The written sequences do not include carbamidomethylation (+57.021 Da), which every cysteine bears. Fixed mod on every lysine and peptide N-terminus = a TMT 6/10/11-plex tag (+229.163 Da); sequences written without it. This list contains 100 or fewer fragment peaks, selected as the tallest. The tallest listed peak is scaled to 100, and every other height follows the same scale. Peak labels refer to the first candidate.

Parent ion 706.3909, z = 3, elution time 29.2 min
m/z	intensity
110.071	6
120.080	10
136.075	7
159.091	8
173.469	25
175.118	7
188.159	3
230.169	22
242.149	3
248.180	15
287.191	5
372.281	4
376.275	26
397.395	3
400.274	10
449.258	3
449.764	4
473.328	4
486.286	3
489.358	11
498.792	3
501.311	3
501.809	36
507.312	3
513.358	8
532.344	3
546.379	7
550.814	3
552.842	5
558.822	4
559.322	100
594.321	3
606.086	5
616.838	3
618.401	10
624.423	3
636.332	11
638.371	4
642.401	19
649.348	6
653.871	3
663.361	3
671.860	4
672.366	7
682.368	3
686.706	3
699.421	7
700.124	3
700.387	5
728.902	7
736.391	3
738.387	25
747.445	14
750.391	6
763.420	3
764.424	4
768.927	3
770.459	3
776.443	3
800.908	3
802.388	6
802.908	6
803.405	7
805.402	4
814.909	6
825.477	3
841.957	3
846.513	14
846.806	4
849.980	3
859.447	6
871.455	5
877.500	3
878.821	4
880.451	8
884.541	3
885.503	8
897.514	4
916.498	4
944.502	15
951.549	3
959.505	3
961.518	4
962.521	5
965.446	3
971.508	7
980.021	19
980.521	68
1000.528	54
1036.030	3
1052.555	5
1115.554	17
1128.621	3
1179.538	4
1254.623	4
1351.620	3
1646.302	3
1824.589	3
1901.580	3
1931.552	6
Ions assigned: 159.091 -> imm(W) | 230.169 -> tag ion | 287.191 -> b(1) | 372.281 -> a(2) | 376.275 -> y(1) | 400.274 -> b(2) | 489.358 -> y(2) | 501.809 -> y(6)^2 | 513.358 -> b(3) | 550.814 -> y(7)-17^2 | 559.322 -> y(7)^2 | 616.838 -> y(8)^2 | 618.401 -> y(3) | 636.332 -> b(9)^2 | 642.401 -> b(4) | 699.421 -> b(5) | 700.387 -> parent-18^3 | 738.387 -> y(10)^2 | 747.445 -> y(4) | 750.391 -> b(11)^2 | 802.908 -> y(11)^2 | 803.405 -> y(11)^2+i | 814.909 -> b(12)^2 | 846.513 -> y(5) | 859.447 -> y(12)^2 | 871.455 -> b(13)^2 | 885.503 -> b(6) | 1000.528 -> b(7) | 1115.554 -> b(8) | 1254.623 -> b(9)-17
Proposed peptide: GILEGWDDRVEELK
Reliability: 0.99
Mods: only the fixed ones
Formula: C89[13C]8H155N21[15N]2O29
Monoisotopic mass: 2116.1570 Da
Intensity explained: 53%
Backbone bonds with an ion: 13 of 13
Protein match: Tyrosine-protein phosphatase-like protein (CTHT_0016240, G0S275)
Residues: 502-515
Protein's organism: Chaetomium thermophilum
Order not fixed by the main ion series: none

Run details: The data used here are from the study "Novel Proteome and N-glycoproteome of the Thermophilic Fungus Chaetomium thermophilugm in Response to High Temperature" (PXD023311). The sample is from Thermochaetoides thermophila. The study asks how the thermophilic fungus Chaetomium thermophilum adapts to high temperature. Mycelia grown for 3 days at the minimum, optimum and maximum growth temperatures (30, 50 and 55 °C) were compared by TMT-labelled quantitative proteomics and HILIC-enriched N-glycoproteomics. Conditions of this sample: strain: CGMCC 3.17990; material: mycelium; medium: CCM medium; time: 3 days growth; temperature: 30, 50 and 55 °C mixed in one TMT set; fraction: 11. Peptides were generated by digestion with trypsin. Instrument and fragmentation method: Q Exactive Plus, HCD.